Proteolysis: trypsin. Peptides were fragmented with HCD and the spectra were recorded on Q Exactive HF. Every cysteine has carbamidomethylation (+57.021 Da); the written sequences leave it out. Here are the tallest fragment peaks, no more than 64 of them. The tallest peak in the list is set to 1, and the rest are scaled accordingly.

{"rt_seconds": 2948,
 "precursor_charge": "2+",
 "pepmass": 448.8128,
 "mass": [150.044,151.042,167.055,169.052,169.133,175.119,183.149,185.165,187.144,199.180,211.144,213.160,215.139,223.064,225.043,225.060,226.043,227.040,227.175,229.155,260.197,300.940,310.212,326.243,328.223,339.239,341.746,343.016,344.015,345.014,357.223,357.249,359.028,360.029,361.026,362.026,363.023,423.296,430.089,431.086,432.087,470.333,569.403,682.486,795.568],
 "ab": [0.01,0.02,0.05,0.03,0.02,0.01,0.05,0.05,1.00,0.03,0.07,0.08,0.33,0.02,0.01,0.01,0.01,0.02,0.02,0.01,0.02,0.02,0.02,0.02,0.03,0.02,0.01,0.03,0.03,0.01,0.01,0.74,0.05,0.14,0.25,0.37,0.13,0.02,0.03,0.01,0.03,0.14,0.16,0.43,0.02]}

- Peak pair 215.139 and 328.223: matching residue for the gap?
  They sit 113.084 apart, and that matches leucine or isoleucine (L/I) (residue mass 113.084).

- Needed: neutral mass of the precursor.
  Neutral mass = 2 × (m/z − 1.00728) = 895.611 Da.

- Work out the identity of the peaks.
  - 260.197: y2 +LK
- 357.249: y3 +P
- 470.333: y4 +I
- 569.403: y5 +V
- 682.486: y6 +I
- 341.746: y6^2
- 795.568: y7 +L
- 215.139: b2 +TL
- 328.223: b3 +I
- 339.239: y3-H2O
- 310.212: b3-H2O
- 187.144: a2
- 183.149: int IP-CO
- 185.165: int IV-CO
- 199.180: int LI-CO
- 211.144: int IP
- 213.160: int IV
- 227.175: int LI
- 326.243: int LIV
- 423.296: int IVIP

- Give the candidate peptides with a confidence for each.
  TLIVIPLK
P(correct): 99%

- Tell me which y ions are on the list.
  y2, y3, y4, y5, y6 and y7.

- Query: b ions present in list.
  b2 and b3.